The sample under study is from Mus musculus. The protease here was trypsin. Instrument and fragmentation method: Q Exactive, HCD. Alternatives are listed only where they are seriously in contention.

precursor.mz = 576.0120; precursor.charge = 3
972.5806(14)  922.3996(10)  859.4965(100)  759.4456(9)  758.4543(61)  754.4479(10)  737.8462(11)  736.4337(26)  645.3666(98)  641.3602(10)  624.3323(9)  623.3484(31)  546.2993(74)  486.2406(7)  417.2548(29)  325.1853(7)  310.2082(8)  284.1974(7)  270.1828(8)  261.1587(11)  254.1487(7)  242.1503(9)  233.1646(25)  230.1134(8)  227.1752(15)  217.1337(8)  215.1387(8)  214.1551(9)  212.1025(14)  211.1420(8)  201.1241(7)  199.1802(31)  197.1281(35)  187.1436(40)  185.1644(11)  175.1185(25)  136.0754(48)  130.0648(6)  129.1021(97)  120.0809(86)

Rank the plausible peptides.
QLTQLGLLTLVEK[GG]R (confidence 99%)

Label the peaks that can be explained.
859.4965 = y6; 645.3666 = y4; 546.2993 = y3; 758.4543 = y5; 187.1436 = internal LT-CO; 197.1281 = internal LT-H2O; 199.1802 = internal LL-CO; 623.3484 = b6-H2O; 417.2548 = y2; 736.4337 = b7-H2O; 175.1185 = y1; 227.1752 = internal LL; 212.1025 = internal TQ-H2O; 972.5806 = y7; 641.3602 = b6; 754.4479 = b7; 214.1551 = a2; 242.1503 = b2; 624.3323 = b6-NH3; 230.1134 = internal TQ; 215.1387 = internal LT; 284.1974 = internal LGL; 325.1853 = b3-H2O

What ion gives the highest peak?
m/z 859.4965 is due to y6, that is, the last 6 residues (TLVEKR), charge 1+.

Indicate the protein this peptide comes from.
DENN domain-containing protein 4C (Dennd4c, A6H8H2), residues 287 to 300.

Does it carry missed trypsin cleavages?
No missed cleavages.

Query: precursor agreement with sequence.
The expected m/z is 576.0122, making the error -0.4 ppm.